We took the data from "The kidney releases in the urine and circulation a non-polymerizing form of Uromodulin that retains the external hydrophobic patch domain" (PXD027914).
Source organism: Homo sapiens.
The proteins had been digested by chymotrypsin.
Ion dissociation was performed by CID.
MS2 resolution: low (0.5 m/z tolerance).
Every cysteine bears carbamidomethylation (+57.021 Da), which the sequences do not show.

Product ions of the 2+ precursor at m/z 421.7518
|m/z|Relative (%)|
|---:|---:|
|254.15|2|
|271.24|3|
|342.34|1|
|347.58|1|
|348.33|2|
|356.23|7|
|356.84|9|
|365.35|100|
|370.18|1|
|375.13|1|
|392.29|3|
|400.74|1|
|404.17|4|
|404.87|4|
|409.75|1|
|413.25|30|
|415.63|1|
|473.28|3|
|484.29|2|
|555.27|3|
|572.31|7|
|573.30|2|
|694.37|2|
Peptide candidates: {"NRVNARL": "99%"}
Molecular formula: C34H63N15O10
Cleavages seen: 3 of 6
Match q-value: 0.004
From protein: Sulfhydryl oxidase 1 (QSOX1, O00391)
Position in protein: 482-488
Precursor neutral mass: 841.489 Da
Peptide ends: one end was not made by the enzyme
Marked peaks: y4 at 473.28, y5 at 572.31, b4 at 484.29, b2-NH3 at 254.15, b6-NH3 at 694.37, y5 iso1 at 573.30